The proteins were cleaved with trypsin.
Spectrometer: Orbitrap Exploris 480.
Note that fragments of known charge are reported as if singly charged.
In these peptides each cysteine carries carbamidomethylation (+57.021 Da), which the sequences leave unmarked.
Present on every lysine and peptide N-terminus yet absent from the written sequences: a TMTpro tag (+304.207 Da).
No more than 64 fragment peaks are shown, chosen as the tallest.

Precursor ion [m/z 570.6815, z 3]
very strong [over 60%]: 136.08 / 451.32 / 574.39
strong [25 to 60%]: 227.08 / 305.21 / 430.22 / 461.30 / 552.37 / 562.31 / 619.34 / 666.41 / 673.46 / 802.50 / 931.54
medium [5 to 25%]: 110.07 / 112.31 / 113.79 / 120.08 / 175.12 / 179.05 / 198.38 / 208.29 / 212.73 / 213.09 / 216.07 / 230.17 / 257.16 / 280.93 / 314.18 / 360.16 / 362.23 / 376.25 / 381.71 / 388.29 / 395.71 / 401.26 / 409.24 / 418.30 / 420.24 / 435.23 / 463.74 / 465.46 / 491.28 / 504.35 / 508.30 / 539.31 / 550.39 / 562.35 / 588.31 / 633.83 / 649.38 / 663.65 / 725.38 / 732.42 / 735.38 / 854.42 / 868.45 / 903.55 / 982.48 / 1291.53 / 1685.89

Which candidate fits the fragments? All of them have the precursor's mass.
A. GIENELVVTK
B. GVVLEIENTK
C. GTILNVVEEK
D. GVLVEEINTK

The answer is D.

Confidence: confident
Annotation: 574.39 is b3, 451.32 is y1, 673.46 is b4, 461.30 is b2, 305.21 is cleaved tag, 802.50 is b5, 931.54 is b6, 666.41 is y3, 552.37 is y2, 362.23 is b1, 649.38 is y3-NH3, 903.55 is a6